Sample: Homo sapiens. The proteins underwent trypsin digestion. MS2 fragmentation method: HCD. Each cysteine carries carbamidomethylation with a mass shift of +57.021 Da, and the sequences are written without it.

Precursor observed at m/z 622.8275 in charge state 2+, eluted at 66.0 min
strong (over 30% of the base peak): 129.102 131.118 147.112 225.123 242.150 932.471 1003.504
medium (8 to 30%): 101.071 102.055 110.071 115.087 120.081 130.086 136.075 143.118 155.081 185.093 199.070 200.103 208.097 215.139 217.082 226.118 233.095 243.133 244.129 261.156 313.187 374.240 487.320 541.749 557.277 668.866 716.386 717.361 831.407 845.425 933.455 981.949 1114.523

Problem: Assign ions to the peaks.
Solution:
y1 +K 147.11
y2 +N 261.16
y3 +L 374.24
y4 +L 487.32
y6 +ND 716.39
y7 +E 845.43
y8 +S 932.47
y9 +A 1003.50
b2 +LQ 242.15
b3 +A 313.19
y1-H2O 129.10
y1-NH3 130.09
y2-NH3 244.13
y10-NH3 1114.52
y10-H2O^2 557.28
b2-NH3 225.12
int(SE-H2O) 199.07
int(QA) 200.10
int(SE) 217.08
imm. Q 101.07
imm. E 102.06

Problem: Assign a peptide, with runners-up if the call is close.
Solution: LQASENDLLNK
Match confidence: confident, 99%

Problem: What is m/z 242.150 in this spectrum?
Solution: The signal at m/z 242.150 corresponds to b2, namely the first 2 residues (LQ), charge 1+.